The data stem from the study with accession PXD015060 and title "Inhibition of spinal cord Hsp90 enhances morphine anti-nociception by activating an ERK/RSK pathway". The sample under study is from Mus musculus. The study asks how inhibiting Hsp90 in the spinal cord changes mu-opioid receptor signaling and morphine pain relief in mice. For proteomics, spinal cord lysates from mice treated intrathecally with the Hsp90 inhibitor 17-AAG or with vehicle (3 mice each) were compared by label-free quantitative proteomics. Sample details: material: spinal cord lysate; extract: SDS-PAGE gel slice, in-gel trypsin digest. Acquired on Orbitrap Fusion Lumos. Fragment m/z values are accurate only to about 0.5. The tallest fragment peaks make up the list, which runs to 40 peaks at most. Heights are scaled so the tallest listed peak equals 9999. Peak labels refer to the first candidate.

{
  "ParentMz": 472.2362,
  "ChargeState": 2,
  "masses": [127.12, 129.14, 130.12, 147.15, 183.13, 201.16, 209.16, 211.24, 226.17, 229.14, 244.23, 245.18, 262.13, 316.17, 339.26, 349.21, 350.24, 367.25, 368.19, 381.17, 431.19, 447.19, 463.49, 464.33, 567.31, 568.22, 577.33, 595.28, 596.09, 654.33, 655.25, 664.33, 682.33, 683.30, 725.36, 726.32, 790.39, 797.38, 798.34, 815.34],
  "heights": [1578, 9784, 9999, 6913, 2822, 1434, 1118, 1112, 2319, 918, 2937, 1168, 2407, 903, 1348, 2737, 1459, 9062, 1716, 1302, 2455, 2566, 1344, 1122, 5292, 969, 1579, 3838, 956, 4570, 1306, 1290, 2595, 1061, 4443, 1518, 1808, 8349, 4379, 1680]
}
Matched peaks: 129.14 y1-H2O | 130.12 y1-NH3 | 147.15 y1 | 183.13 a2 | 211.24 b2 | 262.13 y2 | 339.26 a3 | 349.21 y3 or b3-H2O | 367.25 b3 | 368.19 b3 iso1 | 447.19 b4-NH3 | 463.49 precursor-H2O^2 | 577.33 y5 | 595.28 b5 | 596.09 b5 iso1 | 664.33 b6-H2O | 682.33 b6 | 683.30 b6 iso1 | 797.38 b7 | 798.34 b7 iso1
ID: [Gln->pyro-Glu]-QVRPMSDK (99%)
Elemental formula: C39H66N12O13S
Calculated monoisotopic mass: 942.4593 Da
Matched intensity: 65%
Bonds covered: 5 of 7
Precursor neutral mass: 942.458 Da